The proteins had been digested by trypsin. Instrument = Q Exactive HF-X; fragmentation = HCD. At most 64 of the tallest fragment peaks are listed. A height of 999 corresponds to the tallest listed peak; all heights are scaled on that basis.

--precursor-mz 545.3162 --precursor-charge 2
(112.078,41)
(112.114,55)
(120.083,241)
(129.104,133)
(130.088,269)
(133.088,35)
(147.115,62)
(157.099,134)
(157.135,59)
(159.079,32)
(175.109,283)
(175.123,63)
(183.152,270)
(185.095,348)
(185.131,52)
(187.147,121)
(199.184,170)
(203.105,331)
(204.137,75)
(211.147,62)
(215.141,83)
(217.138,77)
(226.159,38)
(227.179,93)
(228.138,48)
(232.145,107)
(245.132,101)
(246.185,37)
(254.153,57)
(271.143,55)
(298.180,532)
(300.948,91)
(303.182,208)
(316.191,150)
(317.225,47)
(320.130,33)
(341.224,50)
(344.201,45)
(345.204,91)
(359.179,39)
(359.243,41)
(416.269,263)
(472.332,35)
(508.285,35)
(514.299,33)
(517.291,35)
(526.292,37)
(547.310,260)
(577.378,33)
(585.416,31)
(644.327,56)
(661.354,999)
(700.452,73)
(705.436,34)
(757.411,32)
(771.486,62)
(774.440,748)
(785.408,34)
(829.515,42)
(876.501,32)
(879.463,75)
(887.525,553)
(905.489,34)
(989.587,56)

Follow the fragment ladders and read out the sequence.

The precursor has m/z 545.3162 and charge 2+, which gives a neutral mass of 1088.618 Da.

y series, reading in from the C-terminus, initial value water plus a proton (19.018):
y1 175.123: +156.105 = R
y2 232.145: +57.022 = G
y3 303.182: +71.037 = A
y4 416.269: +113.087 = L/I
y5 547.310: +131.041 = M
y6 661.354: +114.044 = N
y7 774.440: +113.086 = L/I
y8 887.525: +113.085 = L/I
From the final y ion to the whole peptide (MH+): 202.10 = a mass that would fit T + T

The b series is read from the N-terminus and starts from a proton (1.007):
b2 203.105: +202.098 = a mass that would fit T + T
b3 316.191: +113.086 = L/I

So far the sequence reads [202.098]LLNMLAGR, with masses in place of the unread parts. Mass does not tell L from I, so L stands for either.

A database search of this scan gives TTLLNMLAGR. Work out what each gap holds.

The gap of 202.098 is TT, calculated 202.095.
Calculated mass 1088.601 Da; observed 1088.618 Da.

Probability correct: 0.99
Peak assignments: 157.135 [internal-LA-CO], 175.109 [a2], 175.123 [y1], 185.095 [b2-H2O], 185.131 [internal-LA], 187.147 [internal-TL-CO], 199.184 [internal-LL-CO], 203.105 [b2], 215.141 [internal-TL], 227.179 [internal-LL], 228.138 [internal-LN], 232.145 [y2], 298.180 [b3-H2O], 303.182 [y3], 316.191 [b3], 341.224 [internal-LLN], 359.179 [internal-LNM], 416.269 [y4], 526.292 [b5-NH3], 547.310 [y5], 644.327 [y6-NH3], 661.354 [y6], 757.411 [y7-NH3], 774.440 [y7], 887.525 [y8]
Likely co-fragmented peptide: GDFADLIAIR/2 at m/z 545.81, with 320.130 [b3], 359.243 [y3], 472.332 [y4], 585.416 [y5], 771.486 [y7]